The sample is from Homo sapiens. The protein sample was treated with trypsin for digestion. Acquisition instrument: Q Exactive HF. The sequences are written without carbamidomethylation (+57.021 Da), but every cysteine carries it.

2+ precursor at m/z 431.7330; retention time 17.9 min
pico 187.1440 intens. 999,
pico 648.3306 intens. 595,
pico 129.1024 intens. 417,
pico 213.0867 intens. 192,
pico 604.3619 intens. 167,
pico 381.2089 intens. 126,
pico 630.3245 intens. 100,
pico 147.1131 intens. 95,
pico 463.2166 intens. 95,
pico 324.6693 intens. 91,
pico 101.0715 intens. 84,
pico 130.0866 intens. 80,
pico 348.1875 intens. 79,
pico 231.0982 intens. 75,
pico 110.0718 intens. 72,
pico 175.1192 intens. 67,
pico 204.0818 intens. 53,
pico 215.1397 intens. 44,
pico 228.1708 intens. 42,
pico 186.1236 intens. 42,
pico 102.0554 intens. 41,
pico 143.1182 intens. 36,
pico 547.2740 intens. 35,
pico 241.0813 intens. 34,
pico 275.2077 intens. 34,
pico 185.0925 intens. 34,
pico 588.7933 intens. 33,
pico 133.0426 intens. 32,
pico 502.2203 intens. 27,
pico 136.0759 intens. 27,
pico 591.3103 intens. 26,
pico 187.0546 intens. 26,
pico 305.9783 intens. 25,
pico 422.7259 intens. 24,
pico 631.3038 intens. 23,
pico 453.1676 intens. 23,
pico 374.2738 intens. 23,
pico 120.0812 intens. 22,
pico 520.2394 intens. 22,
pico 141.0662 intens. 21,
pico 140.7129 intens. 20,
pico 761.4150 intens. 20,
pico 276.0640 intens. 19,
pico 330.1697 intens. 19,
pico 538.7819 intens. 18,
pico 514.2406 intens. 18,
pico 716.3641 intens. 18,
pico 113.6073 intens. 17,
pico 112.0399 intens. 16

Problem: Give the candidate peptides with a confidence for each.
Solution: TLGKDNSK
Probability correct: 90%

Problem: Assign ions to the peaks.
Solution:
- 129.1024: y1-H2O
- 130.0866: y1-NH3
- 147.1131: y1
- 186.1236: int. GK
- 187.1440: a2
- 215.1397: b2
- 324.6693: y6++
- 348.1875: y3
- 381.2089: y7++
- 422.7259: prec-H2O++
- 463.2166: y4
- 591.3103: y5
- 630.3245: y6-H2O
- 631.3038: y6-NH3
- 648.3306: y6
- 716.3641: b7
- 761.4150: y7